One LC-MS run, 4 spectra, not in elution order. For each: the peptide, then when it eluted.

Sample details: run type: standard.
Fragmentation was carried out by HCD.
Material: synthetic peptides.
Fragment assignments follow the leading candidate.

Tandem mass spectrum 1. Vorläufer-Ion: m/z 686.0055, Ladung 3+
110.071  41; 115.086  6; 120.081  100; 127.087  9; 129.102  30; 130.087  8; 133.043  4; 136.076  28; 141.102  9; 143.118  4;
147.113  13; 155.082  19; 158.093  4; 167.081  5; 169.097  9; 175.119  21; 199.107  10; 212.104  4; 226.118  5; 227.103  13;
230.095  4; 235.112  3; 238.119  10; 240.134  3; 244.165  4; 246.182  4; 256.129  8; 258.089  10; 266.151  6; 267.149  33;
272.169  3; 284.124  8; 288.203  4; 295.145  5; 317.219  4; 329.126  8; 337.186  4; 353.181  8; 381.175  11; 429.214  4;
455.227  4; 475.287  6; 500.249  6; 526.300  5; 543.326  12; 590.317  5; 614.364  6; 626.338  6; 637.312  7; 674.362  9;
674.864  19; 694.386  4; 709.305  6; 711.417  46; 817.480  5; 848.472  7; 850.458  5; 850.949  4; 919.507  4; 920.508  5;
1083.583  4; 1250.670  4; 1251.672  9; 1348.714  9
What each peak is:
  175.119 y1
  288.203 y2
  543.326 y5
  272.169 y5++
  614.364 y6
  711.417 y7
  848.472 y8
  919.507 y9
  1250.670 y12
  674.362 y13++
  155.082 b2
  381.175 b4
  709.305 b7
  158.093 y1-NH3
  526.300 y5-NH3
  694.386 y7-NH3
  127.087 a2
  353.181 a4
  238.119 int(PAS-H2O)
  240.134 int(APA)
  256.129 int(PAS)
  266.151 int(APP)
  284.124 int(GPE)
  329.126 int(PC(cam)A)
  337.186 int(APPA)
  429.214 int(PPAY)
  500.249 int(PPAYA)
  637.312 int(PPAYAH)
  110.071 imm(H)
  133.043 imm(C(cam))
  136.076 imm(Y)
  920.508 y9 M+1
Rank 1: PGPEPC(cam)APPAYAHPAPASLR (confidence 0.99)
Eluted at 28.6 min

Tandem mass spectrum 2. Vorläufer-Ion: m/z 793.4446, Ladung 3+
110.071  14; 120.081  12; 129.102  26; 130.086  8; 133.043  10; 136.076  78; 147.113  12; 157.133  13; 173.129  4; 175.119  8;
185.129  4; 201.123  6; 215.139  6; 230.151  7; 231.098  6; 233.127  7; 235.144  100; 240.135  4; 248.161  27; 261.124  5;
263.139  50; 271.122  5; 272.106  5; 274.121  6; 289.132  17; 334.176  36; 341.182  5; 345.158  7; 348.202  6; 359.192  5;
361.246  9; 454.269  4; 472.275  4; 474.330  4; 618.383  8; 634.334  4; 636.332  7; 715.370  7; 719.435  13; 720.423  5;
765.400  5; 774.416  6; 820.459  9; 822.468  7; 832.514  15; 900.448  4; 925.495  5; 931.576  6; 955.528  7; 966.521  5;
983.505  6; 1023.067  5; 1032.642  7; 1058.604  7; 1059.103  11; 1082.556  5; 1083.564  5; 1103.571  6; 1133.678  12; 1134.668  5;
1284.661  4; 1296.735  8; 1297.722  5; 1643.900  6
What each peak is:
  147.113 y1
  248.161 y2
  361.246 y3
  474.330 y4
  618.383 y6
  719.435 y7
  832.514 y8
  931.576 y9
  1032.642 y10
  1133.678 y11
  1296.735 y12
  822.468 y15++
  966.521 y17++
  1023.067 y18++
  1058.604 y19++
  263.139 b2
  334.176 b3
  129.102 y1-H2O
  130.086 y1-NH3
  230.151 y2-H2O
  359.192 b6-H2O++
  715.370 b12-H2O++
  765.400 b13-NH3++
  235.144 a2
  157.133 int(AI-CO)
  173.129 int(TV-CO)
  185.129 int(AI)
  201.123 int(TV)
  215.139 int(LT)
  274.121 int(IC(cam))
  289.132 int(C(cam)K)
  345.158 int(AIC(cam))
  348.202 int(PLH)
  110.071 imm(H)
  133.043 imm(C(cam))
  136.076 imm(Y)
  1059.103 y19++ M+1
Rank 1: YVAIC(cam)KPLHYTTVLTGSLITK (confidence 0.99)
Eluted at 42.4 min

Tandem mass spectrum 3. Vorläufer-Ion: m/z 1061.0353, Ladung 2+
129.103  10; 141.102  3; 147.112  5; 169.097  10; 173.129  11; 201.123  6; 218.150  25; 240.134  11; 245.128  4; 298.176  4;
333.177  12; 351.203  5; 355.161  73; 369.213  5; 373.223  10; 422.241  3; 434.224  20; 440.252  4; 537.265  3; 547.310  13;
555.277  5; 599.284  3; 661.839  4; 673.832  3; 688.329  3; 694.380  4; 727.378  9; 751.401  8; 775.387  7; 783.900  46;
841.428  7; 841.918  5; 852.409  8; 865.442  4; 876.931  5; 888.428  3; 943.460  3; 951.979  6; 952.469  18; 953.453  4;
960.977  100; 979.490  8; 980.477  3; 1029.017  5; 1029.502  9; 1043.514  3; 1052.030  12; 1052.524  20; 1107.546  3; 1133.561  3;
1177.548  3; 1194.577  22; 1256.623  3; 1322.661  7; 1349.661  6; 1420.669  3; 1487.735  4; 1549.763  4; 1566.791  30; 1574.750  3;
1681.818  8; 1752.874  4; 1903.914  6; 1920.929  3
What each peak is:
  147.112 y1
  218.150 y2
  333.177 y3
  434.224 y4
  547.310 y5
  694.380 y6
  751.401 y7
  865.442 y8
  979.490 y9
  1107.546 y10
  1194.577 y11
  1322.661 y12
  661.839 y12++
  1566.791 y14
  783.900 y14++
  1681.818 y15
  1752.874 y16
  876.931 y16++
  1920.929 y18
  960.977 y18++
  201.123 b2
  298.176 b3
  369.213 b4
  440.252 b5
  555.277 b6
  1256.623 b12
  1574.750 b15
  1903.914 b18
  952.469 b18++
  129.103 y1-H2O
  1177.548 y11-NH3
  1549.763 y14-NH3
  775.387 y14-NH3++
  951.979 y18-H2O++
  351.203 b4-H2O
  422.241 b5-H2O
  537.265 b6-H2O
  943.460 b18-H2O++
  173.129 a2
  1052.030 p-H2O++
  1052.524 p-NH3++
  141.102 int(PA-CO)
  169.097 int(PA)
  240.134 int(PAA)
  245.128 int(PF)
  355.161 int(PAAD)
  373.223 int(PFK)
  599.284 int(PAADPF)
Rank 1: SLPAADPFKSQNNGFLTDAK (confidence 0.99)
Eluted at 38.6 min

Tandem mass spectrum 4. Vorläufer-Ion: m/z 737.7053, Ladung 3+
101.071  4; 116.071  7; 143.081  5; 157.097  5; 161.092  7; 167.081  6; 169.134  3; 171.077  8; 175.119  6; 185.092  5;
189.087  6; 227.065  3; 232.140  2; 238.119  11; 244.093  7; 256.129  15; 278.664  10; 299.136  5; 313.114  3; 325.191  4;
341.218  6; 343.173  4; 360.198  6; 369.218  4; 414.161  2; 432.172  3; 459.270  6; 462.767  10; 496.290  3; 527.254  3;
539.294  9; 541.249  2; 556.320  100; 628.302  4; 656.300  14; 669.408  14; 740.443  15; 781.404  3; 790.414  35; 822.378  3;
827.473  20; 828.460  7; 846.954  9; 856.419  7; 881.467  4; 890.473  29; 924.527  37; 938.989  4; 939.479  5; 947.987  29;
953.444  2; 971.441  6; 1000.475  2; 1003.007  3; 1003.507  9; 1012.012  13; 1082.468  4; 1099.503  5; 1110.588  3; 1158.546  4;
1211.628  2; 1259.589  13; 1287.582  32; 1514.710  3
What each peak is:
  175.119 y1
  232.140 y2
  360.198 y3
  459.270 y4
  556.320 y5
  278.664 y5++
  669.408 y6
  740.443 y7
  827.473 y8
  924.527 y9
  462.767 y9++
  1110.588 y11
  1211.628 y12
  790.414 y15++
  846.954 y16++
  890.473 y17++
  947.987 y18++
  1012.012 y19++
  189.087 b2
  432.172 b4
  1000.475 b9
  1158.546 b11
  1287.582 b12
  343.173 y3-NH3
  539.294 y5-NH3
  781.404 y15-H2O++
  881.467 y17-H2O++
  938.989 y18-H2O++
  939.479 y18-NH3++
  1003.007 y19-H2O++
  1003.507 y19-NH3++
  171.077 b2-H2O
  299.136 b3-H2O
  414.161 b4-H2O
  161.092 a2
  1259.589 a12
  157.097 int(PS-CO)
  167.081 int(PS-H2O)
  185.092 int(PS)
  238.119 int(PSA-H2O)
  244.093 int(QD)
  256.129 int(PSA)
  527.254 int(PRDTG)
  656.300 int(PRDTGE)
  101.071 imm(Q)
Rank 1: STQDSLPRDTGEPSALPVQGR (confidence 0.99)
Eluted at 29.0 min